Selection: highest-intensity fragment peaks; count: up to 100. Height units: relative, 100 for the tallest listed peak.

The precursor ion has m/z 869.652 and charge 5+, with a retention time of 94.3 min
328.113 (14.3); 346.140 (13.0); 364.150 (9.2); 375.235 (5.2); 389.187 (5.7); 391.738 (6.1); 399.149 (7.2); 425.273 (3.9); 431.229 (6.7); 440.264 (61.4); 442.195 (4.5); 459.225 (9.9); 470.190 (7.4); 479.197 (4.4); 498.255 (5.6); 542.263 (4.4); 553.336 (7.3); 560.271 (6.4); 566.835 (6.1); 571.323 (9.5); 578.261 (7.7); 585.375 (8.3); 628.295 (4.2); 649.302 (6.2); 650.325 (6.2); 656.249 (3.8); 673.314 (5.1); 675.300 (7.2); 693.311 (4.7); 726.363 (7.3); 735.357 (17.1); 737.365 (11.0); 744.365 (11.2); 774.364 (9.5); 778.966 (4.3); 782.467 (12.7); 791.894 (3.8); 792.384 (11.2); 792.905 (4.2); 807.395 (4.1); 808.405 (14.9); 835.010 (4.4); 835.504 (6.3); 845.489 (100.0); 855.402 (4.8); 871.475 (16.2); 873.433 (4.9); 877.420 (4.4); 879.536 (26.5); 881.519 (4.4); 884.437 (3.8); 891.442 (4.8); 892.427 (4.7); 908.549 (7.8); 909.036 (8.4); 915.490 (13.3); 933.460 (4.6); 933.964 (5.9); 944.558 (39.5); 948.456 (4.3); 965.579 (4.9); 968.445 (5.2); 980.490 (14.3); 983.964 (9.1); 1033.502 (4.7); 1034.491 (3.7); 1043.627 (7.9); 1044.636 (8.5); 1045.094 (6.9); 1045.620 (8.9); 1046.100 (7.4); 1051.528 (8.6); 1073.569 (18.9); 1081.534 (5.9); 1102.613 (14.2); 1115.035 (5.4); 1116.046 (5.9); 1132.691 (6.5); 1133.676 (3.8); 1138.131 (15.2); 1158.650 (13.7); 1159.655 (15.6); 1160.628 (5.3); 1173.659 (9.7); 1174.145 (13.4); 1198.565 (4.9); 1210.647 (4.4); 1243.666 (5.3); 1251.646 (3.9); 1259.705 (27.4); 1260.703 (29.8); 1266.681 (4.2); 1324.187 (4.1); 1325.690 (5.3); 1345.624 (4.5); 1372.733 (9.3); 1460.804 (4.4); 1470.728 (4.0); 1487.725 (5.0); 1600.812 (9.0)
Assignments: y6 = 782.467, y6^2+ = 391.738, y7^2+ +P = 440.264, y10^2+ +PGV = 566.835, y15^2+ = 835.010, y16^2+ +F = 908.549, y18^2+ +C(+57.02)L = 1045.094, y19^2+ +D = 1102.613, y20^2+ +A = 1138.131, y21^2+ +A = 1173.659, y23^2+ +DA = 1266.681, y24^2+ +D = 1324.187, y25^2+ +P = 1372.733, y25^3+ = 915.490, b4 = 389.187, b8 = 855.402, b14 = 1487.725, b14^2+ = 744.365, b15 +L = 1600.812, b10-CH4SO = 1051.528, b12-H2O^2+ = 628.295, b14-H2O^2+ = 735.357, b15-H2O^2+ = 791.894, int. PDD = 328.113, int. PDDA = 399.149, int. LTLP = 425.273, int. PDDAA = 470.190
ID: AM(+15.99)AVLTDHPYASLTLPDDAAADC(+57.02)LFLRPGLPGVPPFLLHR (prob. 0.90)
Modifications: oxidation on M2 and carbamidomethylation on C23; Chemical formula: C198H307N51O55S2; Monoisotopic mass: 4343.2235 Da; Explained intensity: 28%; Backbone bonds with an ion: 15 of 39; Organism: Homo sapiens; Neutral mass: 4343.224 Da; Order not shown by the fragments: A1-V4, L5-H8, P9-T14, D18-A19, C23-L24, L26-L30, P31-V33, P35-R40

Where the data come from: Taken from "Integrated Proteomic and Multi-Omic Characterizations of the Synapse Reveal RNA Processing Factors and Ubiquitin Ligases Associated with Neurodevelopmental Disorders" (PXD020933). Species listed for the study: Homo sapiens and Mus musculus. Sample conditions: strain: hiPSC-derived induced neurons; material: induced neurons; time: 3 weeks; extract: postsynaptic density fraction. Digestion of the proteins employed trypsin. Run on Q Exactive, fragmented with HCD.